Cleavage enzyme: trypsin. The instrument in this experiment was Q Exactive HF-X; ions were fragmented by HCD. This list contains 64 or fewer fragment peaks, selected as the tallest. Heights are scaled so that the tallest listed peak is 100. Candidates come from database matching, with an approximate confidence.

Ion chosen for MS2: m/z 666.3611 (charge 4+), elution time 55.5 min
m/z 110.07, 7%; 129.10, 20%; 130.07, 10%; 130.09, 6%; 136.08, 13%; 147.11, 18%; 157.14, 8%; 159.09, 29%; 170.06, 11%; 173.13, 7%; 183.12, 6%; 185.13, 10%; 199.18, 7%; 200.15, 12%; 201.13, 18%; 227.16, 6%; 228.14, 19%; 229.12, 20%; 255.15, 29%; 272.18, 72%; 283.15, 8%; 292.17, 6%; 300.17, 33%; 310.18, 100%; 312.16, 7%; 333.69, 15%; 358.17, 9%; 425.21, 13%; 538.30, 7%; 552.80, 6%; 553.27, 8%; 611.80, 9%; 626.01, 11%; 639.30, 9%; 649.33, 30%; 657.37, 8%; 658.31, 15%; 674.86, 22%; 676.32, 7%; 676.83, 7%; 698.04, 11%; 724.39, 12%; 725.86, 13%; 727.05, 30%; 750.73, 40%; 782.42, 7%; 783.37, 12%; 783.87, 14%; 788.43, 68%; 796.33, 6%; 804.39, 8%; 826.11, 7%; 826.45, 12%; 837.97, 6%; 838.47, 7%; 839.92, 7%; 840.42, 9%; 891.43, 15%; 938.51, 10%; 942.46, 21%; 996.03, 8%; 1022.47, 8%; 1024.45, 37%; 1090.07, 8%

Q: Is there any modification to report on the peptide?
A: Yes. On the peptide: deamidation on N7.

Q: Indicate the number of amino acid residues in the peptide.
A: It has 23 residues.

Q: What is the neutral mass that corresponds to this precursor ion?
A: 2661.415 Da, the result of (m/z minus 1.00728) times 4.

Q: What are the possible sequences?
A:
  WLLASTN(deam)SNVKVPVEEIDSTFRR [very likely]
  WLLASTNSN(deam)VKVPVEEIDSTFRR [long shot]

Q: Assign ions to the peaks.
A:
a2 272.18
y20(3+) 750.73
b2 300.17
y19(3+) 727.05
imm(W) 159.09
y11(2+) 674.86
y5(2+) 333.69
y12(2+) 724.39
y22(3+)+i 826.45
y18(3+) 698.04
y16(3+) 626.01
y16(2+) 938.51
internal-VEE 358.17
y19(2+) 1090.07
y17(2+) 996.03
y14(2+)+i 838.47
y22(3+) 826.11
y14(2+) 837.97

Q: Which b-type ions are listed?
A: b2.

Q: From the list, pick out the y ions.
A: y5, y11, y12, y14, y16, y17, y18, y19, y20 and y22.

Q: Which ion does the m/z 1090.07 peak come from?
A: m/z 1090.07: y19(2+), the last 19 residues (STNSNVKVPVEEIDSTFRR), charge 2+.